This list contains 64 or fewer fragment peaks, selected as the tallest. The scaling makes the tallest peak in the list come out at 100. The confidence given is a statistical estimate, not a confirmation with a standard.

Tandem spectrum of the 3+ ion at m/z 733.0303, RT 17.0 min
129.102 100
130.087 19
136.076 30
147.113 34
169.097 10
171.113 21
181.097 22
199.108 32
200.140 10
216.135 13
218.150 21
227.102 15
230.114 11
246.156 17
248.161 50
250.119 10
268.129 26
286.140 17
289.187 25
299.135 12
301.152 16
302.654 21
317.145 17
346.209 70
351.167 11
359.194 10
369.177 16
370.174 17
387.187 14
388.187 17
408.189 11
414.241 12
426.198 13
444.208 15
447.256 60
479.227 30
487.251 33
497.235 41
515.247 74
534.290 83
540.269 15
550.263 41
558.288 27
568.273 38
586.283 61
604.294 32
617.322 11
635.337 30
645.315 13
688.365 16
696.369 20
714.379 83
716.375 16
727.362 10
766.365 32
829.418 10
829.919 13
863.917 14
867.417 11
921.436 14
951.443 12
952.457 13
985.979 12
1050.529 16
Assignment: AGVKDYRLTYYTPEYETK
Confidence: fairly confident
Modified residues: none | Error: -2.2 ppm | Intensity explained: 24% | Cleavages seen: 7 of 17 | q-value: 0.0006 | Observed mass: 2196.069 Da | Order not shown by the fragments: A1-K4, Y6-Y11, P13-E14, Y15-E16
Peaks accounted for: 129.102 is y1-H2O, 248.161 is y2, 147.113 is y1, 766.365 is y6, 136.076 is immonium Y, 130.087 is y1-NH3, 716.375 is b12^2, 540.269 is y4, 921.436 is y14^2, 863.917 is y13^2, 829.919 is b14^2 isotope, 867.417 is y7, 359.194 is y3-H2O, 727.362 is prec-NH3^3, 200.140 is a3, 829.418 is b14^2

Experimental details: The sample derives from Brachypodium distachyon. Conditions of this sample: material: leaf; health: healthy; extract: co-immunoprecipitation eluate, in-gel trypsin digest. Digestion: trypsin. Which instrument and fragmentation? Q Exactive HF and HCD.